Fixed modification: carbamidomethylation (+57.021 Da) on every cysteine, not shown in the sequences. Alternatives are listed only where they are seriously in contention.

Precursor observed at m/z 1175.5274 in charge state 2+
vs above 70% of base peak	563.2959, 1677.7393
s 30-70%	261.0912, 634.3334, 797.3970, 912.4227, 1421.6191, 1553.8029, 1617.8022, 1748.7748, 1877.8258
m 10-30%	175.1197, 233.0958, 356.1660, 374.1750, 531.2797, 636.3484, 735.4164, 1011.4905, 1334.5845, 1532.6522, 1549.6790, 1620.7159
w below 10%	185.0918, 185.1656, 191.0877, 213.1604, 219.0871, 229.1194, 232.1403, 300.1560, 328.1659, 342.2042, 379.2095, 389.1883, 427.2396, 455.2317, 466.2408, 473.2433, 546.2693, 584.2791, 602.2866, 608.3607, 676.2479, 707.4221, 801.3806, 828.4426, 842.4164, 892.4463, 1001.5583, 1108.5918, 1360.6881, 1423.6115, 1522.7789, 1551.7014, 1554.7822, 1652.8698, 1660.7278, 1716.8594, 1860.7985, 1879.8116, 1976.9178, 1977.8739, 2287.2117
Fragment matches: [(175.1197, "y1"), (232.1403, "y2"), (379.2095, "y3"), (466.2408, "y4"), (563.2959, "y5"), (634.3334, "y6"), (797.3970, "y7"), (912.4227, "y8"), (1011.4905, "y9"), (1334.5845, "y11"), (1421.6191, "y12"), (1549.6790, "y13"), (1620.7159, "y14"), (1677.7393, "y15"), (1748.7748, "y16"), (1877.8258, "y17"), (261.0912, "b2"), (374.1750, "b3"), (473.2433, "b4"), (602.2866, "b5"), (801.3806, "b8"), (546.2693, "y5-NH3"), (1532.6522, "y13-NH3"), (1860.7985, "y17-NH3"), (356.1660, "b3-H2O"), (455.2317, "b4-H2O"), (584.2791, "b5-H2O"), (233.0958, "a2"), (185.0918, "int(PS)"), (185.1656, "int(IV-CO)"), (213.1604, "int(IV)"), (229.1194, "int(VE)"), (300.1560, "int(VEA)"), (342.2042, "int(IVE)")]
Sequence: EMIVEAGAQSCYVDYAPSFGR [99%]
Modifications: only the fixed ones | Formula: C102H152N26O34S2 | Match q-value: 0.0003 | Protein's organism: Streptomyces rimosus | Precursor neutral mass: 2349.040 Da

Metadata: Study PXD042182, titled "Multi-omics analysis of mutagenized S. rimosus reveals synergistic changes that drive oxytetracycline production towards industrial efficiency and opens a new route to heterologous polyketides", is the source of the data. Sample from Streptomyces rimosus subsp. rimosus. The digestion used trypsin. The mass spectrometer used for acquisition was Q Exactive HF. The peak lists were processed by MaxQuant, which moves fragments of known charge to their 1+ m/z.